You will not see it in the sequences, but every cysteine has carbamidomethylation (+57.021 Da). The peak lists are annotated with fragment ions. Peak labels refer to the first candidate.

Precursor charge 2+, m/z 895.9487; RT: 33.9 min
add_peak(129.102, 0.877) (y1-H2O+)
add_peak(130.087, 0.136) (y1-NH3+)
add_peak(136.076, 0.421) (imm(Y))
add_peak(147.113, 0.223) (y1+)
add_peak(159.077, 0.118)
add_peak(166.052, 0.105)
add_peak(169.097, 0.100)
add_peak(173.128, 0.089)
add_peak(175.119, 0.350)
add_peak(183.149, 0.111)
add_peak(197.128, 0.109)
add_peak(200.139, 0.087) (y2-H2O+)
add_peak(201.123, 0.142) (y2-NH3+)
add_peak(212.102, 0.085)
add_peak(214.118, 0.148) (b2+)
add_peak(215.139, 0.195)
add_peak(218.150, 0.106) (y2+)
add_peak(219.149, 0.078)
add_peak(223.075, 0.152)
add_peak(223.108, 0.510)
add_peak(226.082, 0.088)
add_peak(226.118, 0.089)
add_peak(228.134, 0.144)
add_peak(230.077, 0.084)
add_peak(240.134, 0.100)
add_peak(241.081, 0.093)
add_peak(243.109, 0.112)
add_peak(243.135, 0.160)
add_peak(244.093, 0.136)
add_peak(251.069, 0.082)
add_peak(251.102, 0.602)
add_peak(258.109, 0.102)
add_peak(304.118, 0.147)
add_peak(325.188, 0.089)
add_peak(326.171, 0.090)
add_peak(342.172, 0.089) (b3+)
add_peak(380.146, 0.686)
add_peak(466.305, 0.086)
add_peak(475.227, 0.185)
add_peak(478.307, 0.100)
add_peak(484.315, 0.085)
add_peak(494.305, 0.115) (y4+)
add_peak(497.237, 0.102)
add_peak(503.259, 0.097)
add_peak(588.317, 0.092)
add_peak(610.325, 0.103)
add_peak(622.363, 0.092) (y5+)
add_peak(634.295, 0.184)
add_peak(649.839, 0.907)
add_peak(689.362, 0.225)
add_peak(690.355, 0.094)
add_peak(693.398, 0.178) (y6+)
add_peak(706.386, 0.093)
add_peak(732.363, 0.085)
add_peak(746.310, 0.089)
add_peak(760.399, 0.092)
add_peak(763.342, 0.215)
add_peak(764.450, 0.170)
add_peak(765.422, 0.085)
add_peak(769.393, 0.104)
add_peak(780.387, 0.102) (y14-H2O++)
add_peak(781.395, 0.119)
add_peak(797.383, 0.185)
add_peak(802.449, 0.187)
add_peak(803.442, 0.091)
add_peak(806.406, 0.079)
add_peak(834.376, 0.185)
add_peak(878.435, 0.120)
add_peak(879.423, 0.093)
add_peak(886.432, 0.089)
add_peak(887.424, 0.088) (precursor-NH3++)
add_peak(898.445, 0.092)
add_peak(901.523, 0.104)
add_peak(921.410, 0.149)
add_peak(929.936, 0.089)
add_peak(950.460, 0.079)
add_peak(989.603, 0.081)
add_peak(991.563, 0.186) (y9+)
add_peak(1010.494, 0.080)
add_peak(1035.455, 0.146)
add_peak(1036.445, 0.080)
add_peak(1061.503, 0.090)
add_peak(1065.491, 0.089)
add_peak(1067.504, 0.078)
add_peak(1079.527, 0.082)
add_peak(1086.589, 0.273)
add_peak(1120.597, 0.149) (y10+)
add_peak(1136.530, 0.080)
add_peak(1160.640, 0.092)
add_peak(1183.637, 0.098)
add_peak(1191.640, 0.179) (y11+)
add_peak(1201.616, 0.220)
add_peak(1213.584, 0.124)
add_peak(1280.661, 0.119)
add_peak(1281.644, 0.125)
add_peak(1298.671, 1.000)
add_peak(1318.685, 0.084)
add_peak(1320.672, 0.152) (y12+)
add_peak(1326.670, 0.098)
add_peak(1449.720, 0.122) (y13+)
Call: VNQEEAENLAAQYLAK (high)
Molecular formula: C77H123N21O28
Calculated monoisotopic mass: 1789.8846 Da
Error: -1.0 ppm
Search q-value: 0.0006
Protein match: Myosin motor domain-containing protein (pdam_00004233, A0A3M6UH47)
Protein positions: 1866-1881
Neutral mass: 1789.883 Da
Stretches of unproven order: V1-N2, N8-A10, Y13-L14

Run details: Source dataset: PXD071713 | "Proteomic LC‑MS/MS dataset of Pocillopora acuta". Sample origin: Pocillopora acuta. The study asks which coral proteins change at the onset of metamorphosis, from swimming planula to the metamorphosis-committed settler (stage 4). Pools of larvae from distinct brooding Pocillopora acuta parent colonies were sampled at both stages to consider maternal carry-over effects. Sample details: material: whole larvae (pool of 10); time: stage 4 settler. Protease for the digest: trypsin. The fragmentation method was HCD, and the measurements were made on Q Exactive HF.